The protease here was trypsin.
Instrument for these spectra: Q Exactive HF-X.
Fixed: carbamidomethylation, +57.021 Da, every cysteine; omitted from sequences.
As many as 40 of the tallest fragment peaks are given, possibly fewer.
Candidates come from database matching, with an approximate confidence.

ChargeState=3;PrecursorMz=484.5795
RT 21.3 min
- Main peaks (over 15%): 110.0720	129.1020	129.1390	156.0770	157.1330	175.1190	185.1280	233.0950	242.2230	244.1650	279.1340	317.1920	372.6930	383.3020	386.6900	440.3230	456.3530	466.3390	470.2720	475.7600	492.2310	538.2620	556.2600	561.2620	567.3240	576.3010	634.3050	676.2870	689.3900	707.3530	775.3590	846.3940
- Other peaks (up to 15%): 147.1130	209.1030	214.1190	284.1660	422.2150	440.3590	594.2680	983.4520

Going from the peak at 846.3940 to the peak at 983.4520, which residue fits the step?
The residue mass of histidine (H) is 137.0589, which matches the gap of 137.0580.

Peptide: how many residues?
15 residues in total.

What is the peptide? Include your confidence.
- ALGVGAHAVDEDAAR (prob. 99%)

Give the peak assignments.
- Imm-H, 110.0720
- a2, 157.1330
- y1, 175.1190
- b2, 185.1280
- internal AH, 209.1030
- internal GVG, 214.1190
- y3, 317.1920
- y9²⁺, 492.2310
- y11²⁺, 556.2600
- y5, 561.2620
- y13²⁺, 634.3050
- y6, 676.2870
- y7, 775.3590
- y8, 846.3940
- y9, 983.4520

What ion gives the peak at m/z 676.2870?
The signal at m/z 676.2870 corresponds to y6, namely the last 6 residues (DEDAAR), charge 1+.

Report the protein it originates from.
Probable short-chain type dehydrogenase/reductase (fabG5, I6YEB6, Mycobacterium tuberculosis), residues 56 to 70.